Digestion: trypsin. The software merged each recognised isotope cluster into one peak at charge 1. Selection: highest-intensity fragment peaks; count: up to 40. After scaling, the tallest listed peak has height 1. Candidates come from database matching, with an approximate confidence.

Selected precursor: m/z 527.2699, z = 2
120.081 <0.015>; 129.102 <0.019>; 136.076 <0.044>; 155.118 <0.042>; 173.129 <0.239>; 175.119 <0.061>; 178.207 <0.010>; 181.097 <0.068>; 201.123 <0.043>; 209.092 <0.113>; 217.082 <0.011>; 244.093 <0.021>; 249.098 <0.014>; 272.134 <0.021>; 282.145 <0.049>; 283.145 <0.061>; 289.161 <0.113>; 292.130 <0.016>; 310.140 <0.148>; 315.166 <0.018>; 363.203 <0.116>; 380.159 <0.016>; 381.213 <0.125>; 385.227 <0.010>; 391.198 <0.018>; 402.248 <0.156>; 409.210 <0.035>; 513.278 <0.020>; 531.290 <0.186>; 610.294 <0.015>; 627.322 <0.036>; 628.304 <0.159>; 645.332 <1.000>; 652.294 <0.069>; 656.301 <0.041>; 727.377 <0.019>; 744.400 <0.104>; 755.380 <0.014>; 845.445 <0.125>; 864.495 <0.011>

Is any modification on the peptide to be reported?
Yes, record cyclisation to pyroglutamate on the N-terminus.

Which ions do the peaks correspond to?
mz,ion
175.119,y1 +R
289.161,y2 +N
402.248,y3 +L
531.290,y4 +E
645.332,y5 +N
744.400,y6 +V
845.445,y7 +T
209.092,b2 +[Gln->pyro-Glu]-QP
310.140,b3 +T
409.210,b4 +V
652.294,b6 +NE
272.134,y2-NH3
513.278,y4-H2O
627.322,y5-H2O
628.304,y5-NH3
727.377,y6-NH3
292.130,b3-H2O
391.198,b4-H2O
181.097,a2
282.145,a3
381.213,a4
173.129,TV-CO internal
201.123,TV internal
244.093,NE internal
315.166,TVN internal

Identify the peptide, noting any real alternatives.
[Gln->pyro-Glu]-QPTVNELNR
Confidence: 0.99
Alternative assignments: none close

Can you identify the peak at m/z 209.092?
It is b2 at m/z 209.092: the first 2 residues (QP), charge 1+.

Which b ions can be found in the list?
b2, b3, b4 and b6.